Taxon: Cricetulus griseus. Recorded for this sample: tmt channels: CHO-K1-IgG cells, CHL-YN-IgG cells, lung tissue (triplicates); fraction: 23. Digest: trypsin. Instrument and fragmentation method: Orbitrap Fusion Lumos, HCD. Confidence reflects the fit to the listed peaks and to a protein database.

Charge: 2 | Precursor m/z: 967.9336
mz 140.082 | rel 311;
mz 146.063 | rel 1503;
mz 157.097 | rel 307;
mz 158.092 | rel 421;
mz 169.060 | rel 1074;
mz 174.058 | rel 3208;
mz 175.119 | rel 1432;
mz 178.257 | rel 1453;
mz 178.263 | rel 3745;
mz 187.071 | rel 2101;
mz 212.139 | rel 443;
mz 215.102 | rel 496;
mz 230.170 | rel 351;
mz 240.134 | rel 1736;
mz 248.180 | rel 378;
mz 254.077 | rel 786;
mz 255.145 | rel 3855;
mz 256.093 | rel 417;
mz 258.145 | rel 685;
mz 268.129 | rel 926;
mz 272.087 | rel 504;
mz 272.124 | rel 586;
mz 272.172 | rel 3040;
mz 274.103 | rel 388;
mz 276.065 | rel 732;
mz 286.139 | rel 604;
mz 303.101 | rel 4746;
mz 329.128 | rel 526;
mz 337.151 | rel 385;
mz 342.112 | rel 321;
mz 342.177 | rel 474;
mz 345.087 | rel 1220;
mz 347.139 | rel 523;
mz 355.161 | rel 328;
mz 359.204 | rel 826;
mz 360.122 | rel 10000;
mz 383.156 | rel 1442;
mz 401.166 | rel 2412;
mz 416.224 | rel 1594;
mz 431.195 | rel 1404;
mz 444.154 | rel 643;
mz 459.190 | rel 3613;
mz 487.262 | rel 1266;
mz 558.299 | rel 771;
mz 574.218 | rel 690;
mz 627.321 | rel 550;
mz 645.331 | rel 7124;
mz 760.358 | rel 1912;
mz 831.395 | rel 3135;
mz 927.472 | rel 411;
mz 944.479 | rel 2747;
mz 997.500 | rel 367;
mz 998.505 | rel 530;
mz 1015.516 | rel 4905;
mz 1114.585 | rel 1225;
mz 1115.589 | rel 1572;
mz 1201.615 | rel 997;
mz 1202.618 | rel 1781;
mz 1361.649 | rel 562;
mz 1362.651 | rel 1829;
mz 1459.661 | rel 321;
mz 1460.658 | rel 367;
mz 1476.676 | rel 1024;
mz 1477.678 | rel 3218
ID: [Acetyl]-MEGVDC[Carbamidomethyl]SVALADSAAGSPR (confidence 99%)
Calculated mass: 1933.8510 Da | Mass error: +0.9 ppm | Explained intensity: 79% | Backbone bonds with an ion: 18 of 18 | Protein: Tubulin-specific chaperone C (Tbcc, A0A3L7IKZ1) | Position in protein: 1-19 | Organism: Cricetulus griseus | Measured neutral mass: 1933.853 Da | Stretches of unproven order: none
Peak assignments:
mz 140.082 | rel 311 | assignment ?;
mz 146.063 | rel 1503 | assignment a(1);
mz 157.097 | rel 307 | assignment internal GV;
mz 158.092 | rel 421 | assignment y(1)-17;
mz 169.060 | rel 1074 | assignment internal EG-18;
mz 174.058 | rel 3208 | assignment b(1);
mz 175.119 | rel 1432 | assignment y(1);
mz 178.257 | rel 1453 | assignment ?;
mz 178.263 | rel 3745 | assignment ?;
mz 187.071 | rel 2101 | assignment internal EG;
mz 212.139 | rel 443 | assignment ?;
mz 215.102 | rel 496 | assignment internal VD;
mz 230.170 | rel 351 | assignment ?;
mz 240.134 | rel 1736 | assignment internal SVA-18;
mz 248.180 | rel 378 | assignment ?;
mz 254.077 | rel 786 | assignment ?;
mz 255.145 | rel 3855 | assignment y(2)-17;
mz 256.093 | rel 417 | assignment internal ADS-18;
mz 258.145 | rel 685 | assignment internal SVA;
mz 268.129 | rel 926 | assignment internal EGV-18;
mz 272.087 | rel 504 | assignment ?;
mz 272.124 | rel 586 | assignment internal GVD;
mz 272.172 | rel 3040 | assignment y(2);
mz 274.103 | rel 388 | assignment internal ADS;
mz 276.065 | rel 732 | assignment internal DC[Carbamidomethyl];
mz 286.139 | rel 604 | assignment internal EGV;
mz 303.101 | rel 4746 | assignment b(2);
mz 329.128 | rel 526 | assignment internal C[Carbamidomethyl]SV-18;
mz 337.151 | rel 385 | assignment ?;
mz 342.112 | rel 321 | assignment b(3)-18;
mz 342.177 | rel 474 | assignment y(3)-17;
mz 345.087 | rel 1220 | assignment ?;
mz 347.139 | rel 523 | assignment internal C[Carbamidomethyl]SV;
mz 355.161 | rel 328 | assignment ?;
mz 359.204 | rel 826 | assignment y(3);
mz 360.122 | rel 10000 | assignment b(3);
mz 383.156 | rel 1442 | assignment ?;
mz 401.166 | rel 2412 | assignment internal EGVD;
mz 416.224 | rel 1594 | assignment y(4);
mz 431.195 | rel 1404 | assignment a(4);
mz 444.154 | rel 643 | assignment ?;
mz 459.190 | rel 3613 | assignment b(4);
mz 487.262 | rel 1266 | assignment y(5);
mz 558.299 | rel 771 | assignment y(6);
mz 574.218 | rel 690 | assignment b(5);
mz 627.321 | rel 550 | assignment y(7)-18;
mz 645.331 | rel 7124 | assignment y(7);
mz 760.358 | rel 1912 | assignment y(8);
mz 831.395 | rel 3135 | assignment y(9);
mz 927.472 | rel 411 | assignment ?;
mz 944.479 | rel 2747 | assignment y(10);
mz 997.500 | rel 367 | assignment y(11)-18;
mz 998.505 | rel 530 | assignment ?;
mz 1015.516 | rel 4905 | assignment y(11);
mz 1114.585 | rel 1225 | assignment y(12);
mz 1115.589 | rel 1572 | assignment y(12) isotope;
mz 1201.615 | rel 997 | assignment y(13);
mz 1202.618 | rel 1781 | assignment ?;
mz 1361.649 | rel 562 | assignment y(14);
mz 1362.651 | rel 1829 | assignment ?;
mz 1459.661 | rel 321 | assignment ?;
mz 1460.658 | rel 367 | assignment ?;
mz 1476.676 | rel 1024 | assignment y(15);
mz 1477.678 | rel 3218 | assignment ?